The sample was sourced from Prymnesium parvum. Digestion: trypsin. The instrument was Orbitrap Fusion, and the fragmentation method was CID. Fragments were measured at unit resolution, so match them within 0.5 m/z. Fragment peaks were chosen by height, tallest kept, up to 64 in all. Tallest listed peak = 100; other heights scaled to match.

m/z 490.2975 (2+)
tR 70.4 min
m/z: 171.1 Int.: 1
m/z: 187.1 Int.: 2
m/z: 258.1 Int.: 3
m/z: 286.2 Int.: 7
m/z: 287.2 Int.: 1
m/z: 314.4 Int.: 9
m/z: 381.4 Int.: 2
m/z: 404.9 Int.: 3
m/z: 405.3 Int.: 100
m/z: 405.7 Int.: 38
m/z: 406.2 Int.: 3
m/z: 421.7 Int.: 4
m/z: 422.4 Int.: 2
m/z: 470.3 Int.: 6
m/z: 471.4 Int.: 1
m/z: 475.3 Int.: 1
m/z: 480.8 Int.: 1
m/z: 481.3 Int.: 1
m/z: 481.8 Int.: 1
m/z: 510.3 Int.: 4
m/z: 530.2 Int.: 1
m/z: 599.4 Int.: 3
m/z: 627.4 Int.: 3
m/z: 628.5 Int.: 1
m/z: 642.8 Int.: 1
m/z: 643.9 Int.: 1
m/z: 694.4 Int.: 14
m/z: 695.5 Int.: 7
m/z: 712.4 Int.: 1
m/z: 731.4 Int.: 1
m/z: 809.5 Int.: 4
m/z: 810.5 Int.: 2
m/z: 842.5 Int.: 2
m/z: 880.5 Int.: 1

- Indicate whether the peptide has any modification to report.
  No modification to report.

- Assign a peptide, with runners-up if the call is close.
  GLPLEPVVR - 0.99

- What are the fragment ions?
  y7++ 405.3
y6-H2O 694.4
y4 470.3
y7 809.5
b5 510.3
y5 599.4
y7 M+1 810.5
y4 M+1 471.4

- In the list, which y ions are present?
  y4, y5 and y7.